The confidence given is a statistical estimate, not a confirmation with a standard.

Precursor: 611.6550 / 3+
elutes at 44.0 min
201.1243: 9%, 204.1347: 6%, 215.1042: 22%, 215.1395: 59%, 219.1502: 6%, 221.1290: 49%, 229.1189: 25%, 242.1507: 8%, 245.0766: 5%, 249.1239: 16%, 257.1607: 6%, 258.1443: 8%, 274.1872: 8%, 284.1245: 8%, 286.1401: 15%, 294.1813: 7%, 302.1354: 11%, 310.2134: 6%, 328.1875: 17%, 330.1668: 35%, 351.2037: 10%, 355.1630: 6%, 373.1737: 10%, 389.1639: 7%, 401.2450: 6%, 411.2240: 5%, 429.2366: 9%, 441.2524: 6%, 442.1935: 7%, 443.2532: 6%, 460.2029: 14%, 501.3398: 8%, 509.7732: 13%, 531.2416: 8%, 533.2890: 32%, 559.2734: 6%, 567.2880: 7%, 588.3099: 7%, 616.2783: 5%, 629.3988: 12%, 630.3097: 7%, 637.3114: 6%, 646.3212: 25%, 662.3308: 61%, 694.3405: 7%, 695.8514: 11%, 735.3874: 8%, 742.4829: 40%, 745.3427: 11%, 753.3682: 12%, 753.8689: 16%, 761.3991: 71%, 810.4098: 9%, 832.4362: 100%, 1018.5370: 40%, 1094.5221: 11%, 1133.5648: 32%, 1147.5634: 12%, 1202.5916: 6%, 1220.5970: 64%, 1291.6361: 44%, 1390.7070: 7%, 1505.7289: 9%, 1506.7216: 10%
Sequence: ITIDVASDK[+58.0055]AVEC[+57.0215]VVR, probability 0.75
Observed mass: 1831.943 Da
Matched peaks:
y7: 832.4362
y6: 761.3991
y10: 1220.5970
y5: 662.3308
b2: 215.1395
y11: 1291.6361
y8: 1018.5370
TID internal: 330.1668
y4: 533.2890
y9: 1133.5648
ID internal: 229.1189
y11++: 646.3212
DV internal: 215.1042
IDV internal: 328.1875
y13++ 13C: 753.8689
DVA internal: 286.1401
ASDK[+58.0055] internal: 460.2029
y8++: 509.7732
y13++: 753.3682
DK[+58.0055] internal: 302.1354
y12++: 695.8514
y13 13C: 1506.7216
DK[+58.0055]A internal: 373.1737
ID-CO internal: 201.1243
y13: 1505.7289
TIDV internal: 429.2366
y2: 274.1872
K[+58.0055]A internal: 258.1443
y9++: 567.2880
y12: 1390.7070
y10-H2O: 1202.5916
y11-H2O++: 637.3114
b4: 443.2532
b3-H2O: 310.2134
y2-NH3: 257.1607

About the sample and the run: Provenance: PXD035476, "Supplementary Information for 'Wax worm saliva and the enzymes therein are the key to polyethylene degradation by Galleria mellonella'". Sample: Galleria mellonella. Sample conditions: material: saliva; time: larva; medium: beeswax. enzyme=trypsin. The measurements were made on Q Exactive HF.